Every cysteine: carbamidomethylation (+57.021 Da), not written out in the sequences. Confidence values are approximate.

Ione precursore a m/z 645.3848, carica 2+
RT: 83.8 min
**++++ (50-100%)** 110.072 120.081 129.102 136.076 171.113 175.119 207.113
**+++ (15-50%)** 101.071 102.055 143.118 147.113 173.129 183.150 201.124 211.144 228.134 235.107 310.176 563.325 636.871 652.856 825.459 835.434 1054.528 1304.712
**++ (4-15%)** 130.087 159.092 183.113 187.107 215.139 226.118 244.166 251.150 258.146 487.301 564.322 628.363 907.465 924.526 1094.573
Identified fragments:
| m/z | ion |
|---|---|
| 175.119 | y1 +R |
| 636.871 | precursor-NH3^2 |
| 102.055 | imm(E) |
| 120.081 | imm(F) |
Match: RLEELITIFR, about even / GLGPPAAAPARRR, less likely

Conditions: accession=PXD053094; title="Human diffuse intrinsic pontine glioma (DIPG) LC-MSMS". The sample was sourced from Homo sapiens. Sample details: material: anti-Flag immunoprecipitate from whole-cell lysate; extract: Flag affinity pull-down, SDS-PAGE gel bands. enzyme=trypsin. Acquired on Q Exactive HF with HCD.